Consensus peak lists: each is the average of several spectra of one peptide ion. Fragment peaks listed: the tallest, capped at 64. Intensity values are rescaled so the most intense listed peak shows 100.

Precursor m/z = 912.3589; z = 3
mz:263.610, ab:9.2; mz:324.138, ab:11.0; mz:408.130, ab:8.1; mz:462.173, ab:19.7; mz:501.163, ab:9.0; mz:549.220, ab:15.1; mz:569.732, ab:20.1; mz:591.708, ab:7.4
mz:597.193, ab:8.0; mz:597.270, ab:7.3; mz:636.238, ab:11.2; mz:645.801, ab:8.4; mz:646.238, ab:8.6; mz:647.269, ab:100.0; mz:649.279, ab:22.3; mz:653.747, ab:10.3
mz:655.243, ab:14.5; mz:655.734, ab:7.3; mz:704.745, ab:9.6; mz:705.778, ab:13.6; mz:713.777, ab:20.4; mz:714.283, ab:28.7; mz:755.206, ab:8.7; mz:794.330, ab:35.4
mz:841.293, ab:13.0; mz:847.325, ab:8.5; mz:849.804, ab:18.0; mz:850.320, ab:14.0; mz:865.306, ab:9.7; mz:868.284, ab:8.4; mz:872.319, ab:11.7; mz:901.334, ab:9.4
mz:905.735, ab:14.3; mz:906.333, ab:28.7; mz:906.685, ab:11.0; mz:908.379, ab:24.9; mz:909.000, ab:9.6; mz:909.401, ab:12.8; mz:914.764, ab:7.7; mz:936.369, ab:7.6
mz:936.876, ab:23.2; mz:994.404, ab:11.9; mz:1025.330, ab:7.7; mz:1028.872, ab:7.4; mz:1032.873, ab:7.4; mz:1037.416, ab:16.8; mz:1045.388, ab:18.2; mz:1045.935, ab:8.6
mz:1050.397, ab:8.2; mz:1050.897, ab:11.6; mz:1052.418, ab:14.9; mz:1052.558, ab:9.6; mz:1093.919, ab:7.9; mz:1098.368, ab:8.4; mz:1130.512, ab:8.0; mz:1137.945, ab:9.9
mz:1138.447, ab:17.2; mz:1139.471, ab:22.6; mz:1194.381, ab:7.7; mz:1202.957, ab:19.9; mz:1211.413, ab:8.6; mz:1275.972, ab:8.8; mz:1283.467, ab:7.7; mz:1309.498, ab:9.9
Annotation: 324.138 -> y6^2, 462.173 -> b4, 501.163 -> int. PGGEC(+57.02), 549.220 -> b5, 569.732 -> y10^2, 636.238 -> b6, 647.269 -> y6, 713.777 -> y12^2, 714.283 -> y12^2 13C, 794.330 -> y7, 865.306 -> b8, 906.333 -> p-18^3, 906.685 -> p-17^3, 908.379 -> y8, 1025.330 -> b9, 1037.416 -> y9, 1050.397 -> y18^2, 1050.897 -> y18^2 13C, 1093.919 -> y19^2, 1138.447 -> y10, 1202.957 -> y21^2, 1309.498 -> b12
Rank 1: GLC(+57.02)MSSNN(+0.98)C(+57.02)ANVC(+57.02)QTENFPGGEC(+57.02)K 0.55; else GLC(+57.02)MSSN(+0.98)NC(+57.02)ANVC(+57.02)QTENFPGGEC(+57.02)K 0.40
The peaks do not settle the modification site.

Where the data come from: Organism: Zea mays. Dissociation method: CID.